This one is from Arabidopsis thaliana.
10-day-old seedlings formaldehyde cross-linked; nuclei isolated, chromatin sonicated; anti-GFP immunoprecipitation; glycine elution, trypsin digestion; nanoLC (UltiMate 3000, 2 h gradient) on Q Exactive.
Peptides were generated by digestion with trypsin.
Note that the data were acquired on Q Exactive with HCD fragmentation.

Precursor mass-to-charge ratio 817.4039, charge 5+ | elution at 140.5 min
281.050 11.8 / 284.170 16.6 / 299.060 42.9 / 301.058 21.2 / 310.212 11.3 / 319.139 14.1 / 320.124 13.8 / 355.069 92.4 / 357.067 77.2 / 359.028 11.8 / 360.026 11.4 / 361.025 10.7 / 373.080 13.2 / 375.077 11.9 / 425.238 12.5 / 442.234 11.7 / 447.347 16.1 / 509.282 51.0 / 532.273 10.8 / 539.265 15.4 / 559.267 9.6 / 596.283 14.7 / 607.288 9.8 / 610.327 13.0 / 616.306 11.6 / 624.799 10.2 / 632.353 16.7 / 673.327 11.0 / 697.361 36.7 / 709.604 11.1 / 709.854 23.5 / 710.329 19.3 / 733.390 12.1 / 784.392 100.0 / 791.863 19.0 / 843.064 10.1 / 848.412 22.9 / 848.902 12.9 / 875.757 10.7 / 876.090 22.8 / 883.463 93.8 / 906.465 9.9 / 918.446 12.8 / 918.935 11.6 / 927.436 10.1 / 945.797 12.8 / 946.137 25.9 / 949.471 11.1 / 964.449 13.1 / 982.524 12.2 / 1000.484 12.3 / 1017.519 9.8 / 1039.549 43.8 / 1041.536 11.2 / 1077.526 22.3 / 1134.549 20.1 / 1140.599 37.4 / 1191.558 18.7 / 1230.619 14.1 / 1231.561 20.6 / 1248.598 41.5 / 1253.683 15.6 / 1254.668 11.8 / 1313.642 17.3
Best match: GNPIHLTDTQGNPIVDLTDEHGNPMYLTGVVSSTPQHK (confidence 0.99)
Mods: none; Formula: C176H276N50O60S; Precursor mass error: +0.7 ppm; Intensity explained: 54%; Backbone bonds with an ion: 19 of 37; Observed mass: 4081.983 Da
Annotation: y7 (784.39); y8 (883.46); y4 (509.28); y10 (1039.55); b12 (1248.60); y11 (1140.60); y6 (697.36); y26+++ iso1 (946.14); b8 (848.41); y24+++ iso1 (876.09); b10 (1077.53); b12-NH3 (1231.56); b11 (1134.55); b6 (632.35); y2 (284.17); y12 (1253.68); b10++ (539.27); y5 (610.33); y26+++ (945.80); internal-PIVD (425.24); y9 (982.52); b7 (733.39); y8++ (442.23); internal-PIV (310.21); b9 (949.47); b13++ (673.33); y24+++ (875.76); b12++ (624.80); b11-NH3++ (559.27)